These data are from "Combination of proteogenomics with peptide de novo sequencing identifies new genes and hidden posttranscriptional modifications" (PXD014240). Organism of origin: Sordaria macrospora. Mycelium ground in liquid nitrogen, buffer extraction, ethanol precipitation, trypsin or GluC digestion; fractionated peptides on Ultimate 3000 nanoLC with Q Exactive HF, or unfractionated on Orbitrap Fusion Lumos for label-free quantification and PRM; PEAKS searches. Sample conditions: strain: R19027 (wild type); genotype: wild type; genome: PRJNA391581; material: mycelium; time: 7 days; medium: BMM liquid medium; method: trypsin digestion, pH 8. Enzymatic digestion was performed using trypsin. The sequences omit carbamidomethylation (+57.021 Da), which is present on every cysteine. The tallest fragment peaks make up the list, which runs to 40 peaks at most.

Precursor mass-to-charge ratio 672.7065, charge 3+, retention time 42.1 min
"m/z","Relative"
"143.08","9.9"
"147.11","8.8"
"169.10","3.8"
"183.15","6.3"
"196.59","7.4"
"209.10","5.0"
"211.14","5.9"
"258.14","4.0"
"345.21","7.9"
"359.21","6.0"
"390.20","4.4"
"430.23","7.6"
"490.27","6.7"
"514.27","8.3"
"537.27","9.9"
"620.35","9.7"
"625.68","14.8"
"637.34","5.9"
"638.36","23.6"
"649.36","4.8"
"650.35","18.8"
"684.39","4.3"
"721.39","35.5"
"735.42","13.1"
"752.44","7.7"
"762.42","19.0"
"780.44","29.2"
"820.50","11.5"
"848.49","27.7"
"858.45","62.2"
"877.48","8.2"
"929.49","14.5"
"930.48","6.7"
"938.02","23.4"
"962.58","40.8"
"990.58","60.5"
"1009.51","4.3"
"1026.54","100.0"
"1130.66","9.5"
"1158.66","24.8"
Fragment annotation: 147.11 -> y1, 390.20 -> y3, 537.27 -> y4, 650.35 -> y5, 721.39 -> y6, 858.45 -> y7, 929.49 -> y8, 1026.54 -> y9, 143.08 -> b2, 780.44 -> b8, 877.48 -> b9, 990.58 -> b10, 1158.66 -> b12, 258.14 -> y2-H2O, 1009.51 -> y9-NH3, 762.42 -> b8-H2O, 752.44 -> a8, 962.58 -> a10, 169.10 -> int AP, 183.15 -> int PL-CO, 209.10 -> int AH, 211.14 -> int PL, 490.27 -> int PAHAL, 637.34 -> int PAHALF, 638.36 -> int PSRPLS
Peptide call: AAPSRPLSPLPAHALFNEK
Confidence in the match: very high
Alternatives: none
Modified residues: none
Chemical formula: C92H146N26O25
Error: +1.2 ppm
Bond coverage: 11 of 18
Protein match: ATP citrate synthase (acl1, A0A8S8ZNB4)
Location: 38-56
Species: Sordaria macrospora
Neutral mass: 2015.098 Da
Peptide ends: one end was not made by the enzyme